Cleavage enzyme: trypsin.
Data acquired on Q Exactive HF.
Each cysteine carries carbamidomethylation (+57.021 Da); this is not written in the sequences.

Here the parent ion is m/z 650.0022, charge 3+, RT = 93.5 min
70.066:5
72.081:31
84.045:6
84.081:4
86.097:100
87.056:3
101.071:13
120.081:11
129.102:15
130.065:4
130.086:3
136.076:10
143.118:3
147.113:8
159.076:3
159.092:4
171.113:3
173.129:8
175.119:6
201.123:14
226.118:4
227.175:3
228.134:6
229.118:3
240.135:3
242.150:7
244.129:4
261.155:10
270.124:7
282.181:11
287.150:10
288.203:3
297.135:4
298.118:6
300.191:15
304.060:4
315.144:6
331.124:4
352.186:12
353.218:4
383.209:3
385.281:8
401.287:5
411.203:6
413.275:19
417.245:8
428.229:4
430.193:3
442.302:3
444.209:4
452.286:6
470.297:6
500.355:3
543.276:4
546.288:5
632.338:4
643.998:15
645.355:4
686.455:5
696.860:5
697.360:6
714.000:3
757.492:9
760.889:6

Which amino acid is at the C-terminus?
Lysine (K).

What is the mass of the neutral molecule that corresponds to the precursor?
Multiplying (m/z − 1.00728) by 3 gives a neutral mass of 1946.985 Da.

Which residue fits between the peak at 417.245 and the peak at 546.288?
Gap of 129.043 observed, consistent with residue mass 129.043 for glutamate (E).

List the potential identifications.
1. QWLQEIDRYAVEGVNK - 99%

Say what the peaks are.
72.081 imm. V
84.045 imm. E-H2O
84.081 imm. K-NH3
86.097 imm. L/I
87.056 imm. N
101.071 a(1)
129.102 y(1)-H2O
130.086 y(1)-NH3
136.076 imm. Y
143.118 internal-AV-CO
147.113 y(1)
159.092 imm. W
171.113 internal-AV
229.118 internal-ID
242.150 internal-LQ
244.129 y(2)-NH3
261.155 y(2)
287.150 a(2)
297.135 b(2)-H2O
298.118 b(2)-NH3
315.144 b(2)
411.203 b(3)-NH3
417.245 y(4)
428.229 b(3)
546.288 y(5)
632.338 y(11)(2+)
643.998 parent-H2O(3+)
645.355 y(6)
696.860 y(12)(2+)
697.360 y(12)(2+) isotope
760.889 y(13)(2+)
Likely interfering peptide: ISGGEVASVVLLR [z=2] - y(1) 175.119, b(2) 201.123, y(2) 288.203, y(3) 401.287, b(5) 444.209, y(4) 500.355, b(6) 543.276, y(6) 686.455, y(7) 757.492